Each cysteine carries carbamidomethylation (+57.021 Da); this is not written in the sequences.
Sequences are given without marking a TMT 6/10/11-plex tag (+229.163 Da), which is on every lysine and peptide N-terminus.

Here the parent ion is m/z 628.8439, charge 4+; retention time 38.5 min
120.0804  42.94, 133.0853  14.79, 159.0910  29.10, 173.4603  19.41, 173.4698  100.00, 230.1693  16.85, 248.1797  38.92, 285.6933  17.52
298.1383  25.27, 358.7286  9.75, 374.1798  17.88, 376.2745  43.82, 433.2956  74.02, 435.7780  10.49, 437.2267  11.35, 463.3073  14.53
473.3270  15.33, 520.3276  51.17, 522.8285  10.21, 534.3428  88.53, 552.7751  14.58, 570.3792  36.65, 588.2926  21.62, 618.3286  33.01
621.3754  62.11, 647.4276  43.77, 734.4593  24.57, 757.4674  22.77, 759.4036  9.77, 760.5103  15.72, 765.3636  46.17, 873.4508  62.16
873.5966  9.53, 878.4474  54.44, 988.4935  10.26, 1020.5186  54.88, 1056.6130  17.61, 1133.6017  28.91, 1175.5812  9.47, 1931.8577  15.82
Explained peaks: y1 +K at 376.2745; y2 +G at 433.2956; y3 +T at 534.3428; y4 +L at 647.4276; y5 +L at 760.5103; y6 +L at 873.5966; b4 at 618.3286; b5 +M[Oxidation] at 765.3636; b6 +L at 878.4474; b9 +PEA at 1175.5812; int. PEA at 298.1383; imm F at 120.0804; imm W at 159.0910; whole tag at 230.1693
Candidate: TGTEM[Oxidation]LPEAMFWLLLTGK - very strong, 99%
Precursor mass error: -2.3 ppm
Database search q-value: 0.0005
Source protein: Citrate synthase (CTHT_0010810, G0S0Q0)
Location: 113-130
Taxon: Chaetomium thermophilum
Observed mass: 2511.346 Da

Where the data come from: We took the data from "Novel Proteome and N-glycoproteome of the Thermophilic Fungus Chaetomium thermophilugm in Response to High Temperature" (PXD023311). Sample: Thermochaetoides thermophila. Recorded for this sample: strain: CGMCC 3.17990; material: mycelium; medium: CCM medium; time: 3 days growth; temperature: 30, 50 and 55 °C mixed in one TMT set; fraction: 2. Enzyme used for proteolysis: trypsin. These are HCD spectra acquired on Q Exactive Plus.